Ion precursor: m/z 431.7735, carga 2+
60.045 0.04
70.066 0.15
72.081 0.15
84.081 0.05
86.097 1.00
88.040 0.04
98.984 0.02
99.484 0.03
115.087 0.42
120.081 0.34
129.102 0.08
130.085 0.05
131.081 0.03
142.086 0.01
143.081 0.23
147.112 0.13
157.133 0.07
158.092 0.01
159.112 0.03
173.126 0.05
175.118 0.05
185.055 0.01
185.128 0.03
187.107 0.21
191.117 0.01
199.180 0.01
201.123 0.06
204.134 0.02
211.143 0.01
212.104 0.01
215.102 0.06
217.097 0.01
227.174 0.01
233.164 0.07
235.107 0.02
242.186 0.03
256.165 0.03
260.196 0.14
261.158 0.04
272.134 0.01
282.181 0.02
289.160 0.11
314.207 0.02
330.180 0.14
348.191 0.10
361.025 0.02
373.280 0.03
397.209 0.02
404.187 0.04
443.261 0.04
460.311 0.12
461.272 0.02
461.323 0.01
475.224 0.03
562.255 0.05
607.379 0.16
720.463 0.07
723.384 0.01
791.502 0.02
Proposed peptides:
- AAIFSLLK | toss-up
- AALFSLLK | toss-up
These differ only by I and L, which have the same mass.
Precursor neutral mass: 861.532 Da
Ion assignments (best match): 147.112 y1+ +K, 260.196 y2+ +L, 373.280 y3+ +L, 460.311 y4+ +S, 607.379 y5+ +F, 720.463 y6+ +I, 791.502 y7+ +A, 143.081 b2+ +AA, 256.165 b3+ +I, 129.102 y1-H2O+, 130.085 y1-NH3+, 242.186 y2-H2O+, 115.087 a2+, 157.133 AI-CO internal, 185.128 AI internal, 199.180 LL-CO internal, 201.123 SL internal, 217.097 FS-H2O internal, 227.174 LL internal, 233.164 IF-CO internal, 235.107 FS internal, 261.158 IF internal, 314.207 SLL internal, 330.180 IFS-H2O internal, 348.191 IFS internal, 461.272 IFSL internal, 60.045 S immonium, 84.081 K-NH3 immonium, 86.097 L/I immonium, 120.081 F immonium

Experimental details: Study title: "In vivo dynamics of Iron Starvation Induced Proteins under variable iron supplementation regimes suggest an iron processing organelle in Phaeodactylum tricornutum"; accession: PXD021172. Origin (species): Phaeodactylum tricornutum. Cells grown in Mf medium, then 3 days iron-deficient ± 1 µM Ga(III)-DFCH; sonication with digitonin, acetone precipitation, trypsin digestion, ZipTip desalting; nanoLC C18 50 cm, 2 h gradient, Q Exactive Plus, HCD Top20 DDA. The sample: material: cells. Protein digestion was performed with trypsin. The mass spectrometer used for acquisition was Q Exactive Plus.